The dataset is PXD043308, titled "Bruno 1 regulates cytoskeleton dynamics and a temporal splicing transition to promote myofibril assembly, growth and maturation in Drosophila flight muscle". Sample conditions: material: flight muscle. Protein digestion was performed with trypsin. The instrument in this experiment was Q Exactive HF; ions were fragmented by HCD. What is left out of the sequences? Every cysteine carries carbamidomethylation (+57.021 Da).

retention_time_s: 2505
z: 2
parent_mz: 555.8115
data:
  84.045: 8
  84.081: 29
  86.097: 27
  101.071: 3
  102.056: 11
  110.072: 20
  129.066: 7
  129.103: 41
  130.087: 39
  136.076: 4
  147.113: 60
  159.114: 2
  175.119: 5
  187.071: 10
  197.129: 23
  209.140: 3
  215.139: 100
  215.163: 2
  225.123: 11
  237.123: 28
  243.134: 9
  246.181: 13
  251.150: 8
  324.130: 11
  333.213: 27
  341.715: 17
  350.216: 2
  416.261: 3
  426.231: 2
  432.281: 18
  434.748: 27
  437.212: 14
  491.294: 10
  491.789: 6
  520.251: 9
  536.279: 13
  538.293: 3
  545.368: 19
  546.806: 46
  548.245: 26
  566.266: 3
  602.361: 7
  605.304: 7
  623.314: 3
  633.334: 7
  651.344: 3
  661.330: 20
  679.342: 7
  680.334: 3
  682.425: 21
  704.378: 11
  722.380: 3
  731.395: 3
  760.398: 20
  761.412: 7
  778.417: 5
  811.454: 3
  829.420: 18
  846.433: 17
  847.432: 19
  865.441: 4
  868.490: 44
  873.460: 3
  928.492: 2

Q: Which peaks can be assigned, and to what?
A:
m/z 147.113: y1
m/z 246.181: y2
m/z 333.213: y3
m/z 432.281: y4
m/z 545.368: y5
m/z 682.425: y6
m/z 341.715: y6^2+
m/z 868.490: y8
m/z 434.748: y8^2+
m/z 491.294: y9^2+
m/z 243.134: b2
m/z 679.342: b6
m/z 778.417: b7
m/z 865.441: b8
m/z 129.103: y1-H2O
m/z 130.087: y1-NH3
m/z 426.231: y8-NH3^2+
m/z 225.123: b2-H2O
m/z 548.245: b5-H2O
m/z 661.330: b6-H2O
m/z 760.398: b7-H2O
m/z 847.432: b8-H2O
m/z 102.056: a1
m/z 215.139: a2
m/z 651.344: a6
m/z 546.806: p-H2O^2+
m/z 187.071: int. GE
m/z 251.150: int. HL
m/z 324.130: int. GEH
m/z 350.216: int. HLV
m/z 437.212: int. IGEH
m/z 84.045: Imm-E-H2O
m/z 84.081: Imm-K-NH3
m/z 86.097: Imm-L/I
m/z 110.072: Imm-H

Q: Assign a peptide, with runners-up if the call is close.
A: EIGEHLVSVK
Conf.: almost certain, 99%
Could also be: none found